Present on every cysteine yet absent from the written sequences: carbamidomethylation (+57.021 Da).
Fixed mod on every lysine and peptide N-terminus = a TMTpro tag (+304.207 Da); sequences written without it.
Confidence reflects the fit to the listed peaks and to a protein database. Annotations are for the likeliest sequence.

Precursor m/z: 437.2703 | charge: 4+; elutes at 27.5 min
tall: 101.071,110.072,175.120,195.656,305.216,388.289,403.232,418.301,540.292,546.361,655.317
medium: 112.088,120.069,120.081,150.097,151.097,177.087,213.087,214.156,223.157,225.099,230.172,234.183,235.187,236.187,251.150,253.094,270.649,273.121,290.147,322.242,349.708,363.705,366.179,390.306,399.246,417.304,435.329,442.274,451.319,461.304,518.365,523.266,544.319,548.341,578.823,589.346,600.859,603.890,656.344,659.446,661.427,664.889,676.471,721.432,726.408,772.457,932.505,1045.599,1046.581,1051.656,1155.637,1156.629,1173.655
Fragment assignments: 175.12 is y1, 290.15 is y2, 403.23 is y3, 540.29 is y4, 270.65 is y4 2+, 655.32 is y5, 544.32 is y6 2+, 600.86 is y7 2+, 664.89 is y8 2+, 418.30 is b1, 546.36 is b2, 659.45 is b3, 603.89 is b5 2+, 273.12 is y2-NH3, 523.27 is y4-NH3, 390.31 is a1, 518.37 is a2, 223.16 is int HI-CO, 225.10 is int DH-CO, 251.15 is int HI, 253.09 is int DH, 366.18 is int DHI, 548.34 is int KD, 661.43 is int LKD, 101.07 is imm Q, 110.07 is imm H, 112.09 is imm R-NH3, 305.22 is whole tag
Putative IDs:
1. IQLKDHIDR, confident, 99%
PTMs: only the fixed ones
Calculated monoisotopic mass: 1745.0445 Da
Precursor error: +4.3 ppm
Intensity explained: 70%
Order not shown by the fragments: none

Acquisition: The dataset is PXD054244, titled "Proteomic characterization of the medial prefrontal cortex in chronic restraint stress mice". Derived from Mus musculus. Sample details: material: medial prefrontal cortex. Enzyme used for proteolysis: trypsin. Acquired on Orbitrap Fusion Lumos.